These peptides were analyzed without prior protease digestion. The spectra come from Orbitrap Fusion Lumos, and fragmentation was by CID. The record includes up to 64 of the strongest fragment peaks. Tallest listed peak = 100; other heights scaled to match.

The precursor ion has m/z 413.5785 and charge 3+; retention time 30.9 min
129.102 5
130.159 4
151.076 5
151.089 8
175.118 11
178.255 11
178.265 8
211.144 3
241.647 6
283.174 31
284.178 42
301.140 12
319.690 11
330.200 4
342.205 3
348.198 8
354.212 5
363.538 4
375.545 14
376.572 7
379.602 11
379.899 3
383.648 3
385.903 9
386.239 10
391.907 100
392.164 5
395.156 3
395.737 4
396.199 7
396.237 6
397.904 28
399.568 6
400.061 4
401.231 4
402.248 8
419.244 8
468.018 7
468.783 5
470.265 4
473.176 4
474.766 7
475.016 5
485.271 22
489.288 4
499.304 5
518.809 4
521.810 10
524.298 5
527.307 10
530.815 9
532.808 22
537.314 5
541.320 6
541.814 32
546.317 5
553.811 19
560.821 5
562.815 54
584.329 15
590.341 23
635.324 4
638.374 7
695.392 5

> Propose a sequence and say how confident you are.
- RLWAGPRVQR (confidence 0.99)

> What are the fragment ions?
175.12: y1 | 319.69: y5-NH3++ | 348.20: y6-NH3++ | 402.25: y3 | 419.24: b7++ | 468.78: b8++ | 485.27: y8++ | 524.30: b9-NH3++ | 527.31: b4 | 532.81: b9++ | 541.32: y4-NH3 | 541.81: y9++ | 584.33: b5 | 638.37: y5-NH3 | 695.39: y6-NH3

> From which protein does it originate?
Histone-lysine N-methyltransferase 2B (KMT2B, Q9UMN6), residues 82 to 91.

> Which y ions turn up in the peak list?
y1, y3, y8 and y9.

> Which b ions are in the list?
b4, b5, b7, b8 and b9.

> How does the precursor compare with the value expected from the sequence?
m/z (calc) = 413.5791; error = -1.6 ppm.